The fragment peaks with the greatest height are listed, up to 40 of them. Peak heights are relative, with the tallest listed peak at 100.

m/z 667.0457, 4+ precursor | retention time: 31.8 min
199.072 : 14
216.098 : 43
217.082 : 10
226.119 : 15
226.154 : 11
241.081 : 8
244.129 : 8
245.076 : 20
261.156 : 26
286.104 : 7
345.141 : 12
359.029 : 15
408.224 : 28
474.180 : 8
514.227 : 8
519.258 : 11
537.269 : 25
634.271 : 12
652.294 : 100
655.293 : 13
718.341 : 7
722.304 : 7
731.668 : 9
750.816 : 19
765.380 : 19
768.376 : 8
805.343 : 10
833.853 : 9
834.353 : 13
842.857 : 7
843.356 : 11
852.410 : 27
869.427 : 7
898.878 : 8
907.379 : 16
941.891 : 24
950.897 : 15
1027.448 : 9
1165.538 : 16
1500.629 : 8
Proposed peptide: SQEEPKDTFEH[Carbamidomethyl]DPSESIDEFNK, 0.25 or SQEEPKDTFE[Carbamidomethyl]HDPSESIDEFNK, 0.15 or SQEEPK[Carbamidomethyl]DTFEHDPSESIDEFNK, 0.15 or SQEEPKD[Carbamidomethyl]TFEHDPSESIDEFNK, 0.05
Observed mass: 2664.154 Da
Labelled peaks (first sequence): y(5) = 652.294; b(2) = 216.098; y(3) = 408.224; y(7) = 852.410; y(2) = 261.156; y(4) = 537.269; b(16)-H2O^2 = 941.891; int DE = 245.076; y(6) = 765.380; b(12)^2 = 750.816; y(10) = 1165.538; b(15)^2 = 907.379; b(16)^2 = 950.897; b(2)-NH3 = 199.072; b(14)-NH3^2 = 834.353; b(16)^3 = 634.271; b(3) = 345.141; int PK = 226.154; y(4)-H2O = 519.258; b(14)^2 13C = 843.356; int DT = 217.082; b(14)-H2O^2 = 833.853; b(12) = 1500.629; y(2)-NH3 = 244.129; b(4) = 474.180; int PKDTFE = 718.341; b(14)^2 = 842.857

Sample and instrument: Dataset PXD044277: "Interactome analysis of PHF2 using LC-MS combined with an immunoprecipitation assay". The biological source of the sample is Homo sapiens. Sample conditions: strain: HepG2; material: cells; genotype: overexpression of Flag/SBP-tagged PHF2; extract: anti-Flag affinity pull-down; treatment: bait: Flag/SBP-PHF2. The protease used was trypsin. Fragmentation: HCD; instrument: Q Exactive.